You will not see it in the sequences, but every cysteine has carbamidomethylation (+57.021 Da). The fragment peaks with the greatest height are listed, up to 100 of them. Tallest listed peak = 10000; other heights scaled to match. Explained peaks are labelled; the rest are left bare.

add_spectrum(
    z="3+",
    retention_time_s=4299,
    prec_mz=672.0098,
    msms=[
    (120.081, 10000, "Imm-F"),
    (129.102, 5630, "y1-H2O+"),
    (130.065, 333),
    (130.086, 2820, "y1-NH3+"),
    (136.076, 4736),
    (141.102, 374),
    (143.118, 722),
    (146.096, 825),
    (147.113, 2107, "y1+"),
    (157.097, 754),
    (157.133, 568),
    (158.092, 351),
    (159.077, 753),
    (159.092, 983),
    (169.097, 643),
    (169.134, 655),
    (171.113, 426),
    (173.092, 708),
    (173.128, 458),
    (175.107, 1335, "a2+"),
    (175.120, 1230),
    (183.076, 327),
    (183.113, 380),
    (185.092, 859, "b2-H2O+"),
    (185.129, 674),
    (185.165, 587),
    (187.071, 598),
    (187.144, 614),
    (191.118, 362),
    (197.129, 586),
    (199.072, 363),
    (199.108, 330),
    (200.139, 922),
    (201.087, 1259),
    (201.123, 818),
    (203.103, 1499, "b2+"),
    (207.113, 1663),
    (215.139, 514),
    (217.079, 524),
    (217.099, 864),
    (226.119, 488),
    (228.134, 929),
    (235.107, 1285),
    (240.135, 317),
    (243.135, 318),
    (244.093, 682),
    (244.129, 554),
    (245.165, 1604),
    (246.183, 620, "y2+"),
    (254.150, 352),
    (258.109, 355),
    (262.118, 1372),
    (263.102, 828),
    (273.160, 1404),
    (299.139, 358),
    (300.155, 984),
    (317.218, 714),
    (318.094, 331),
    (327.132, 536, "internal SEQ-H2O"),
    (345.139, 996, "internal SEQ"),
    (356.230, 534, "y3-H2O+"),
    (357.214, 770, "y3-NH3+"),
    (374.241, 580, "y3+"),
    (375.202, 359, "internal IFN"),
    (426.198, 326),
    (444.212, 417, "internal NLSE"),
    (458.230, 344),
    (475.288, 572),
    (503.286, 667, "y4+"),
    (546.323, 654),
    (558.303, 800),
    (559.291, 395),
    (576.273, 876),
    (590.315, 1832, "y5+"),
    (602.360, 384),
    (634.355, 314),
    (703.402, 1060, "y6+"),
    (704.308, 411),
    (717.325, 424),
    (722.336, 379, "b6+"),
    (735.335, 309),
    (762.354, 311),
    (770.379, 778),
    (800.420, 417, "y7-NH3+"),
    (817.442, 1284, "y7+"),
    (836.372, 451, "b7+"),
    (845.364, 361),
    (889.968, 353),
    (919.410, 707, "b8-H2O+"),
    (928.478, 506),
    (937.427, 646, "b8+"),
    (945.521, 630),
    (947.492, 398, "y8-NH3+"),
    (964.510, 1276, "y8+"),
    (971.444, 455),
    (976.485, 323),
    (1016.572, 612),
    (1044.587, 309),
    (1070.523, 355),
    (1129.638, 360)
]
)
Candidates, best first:
1. TTEDKFNTIFNLSEQVK	secure, 99%
Molecular formula: C89H140N22O31 | Explained intensity: 43% | Bond coverage: 12 of 16 | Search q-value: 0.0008 | Source protein: Methyl-accepting chemotaxis protein (TDE_1009, Q73NZ1) | Protein's organism: Treponema denticola | Neutral mass: 2013.008 Da

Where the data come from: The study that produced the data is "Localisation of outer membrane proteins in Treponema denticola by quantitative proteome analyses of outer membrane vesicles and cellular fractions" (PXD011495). Derived from Treponema denticola ATCC 35405. Label-free proteomics of Treponema denticola outer membrane vesicles and cellular fractions to localise outer membrane proteins and lipoproteins. Whole cell samples are compared with other fractions across replicates. Conditions of this sample: strain: ATCC 35405. The enzyme used for digestion was trypsin. The measurements were made on Q Exactive.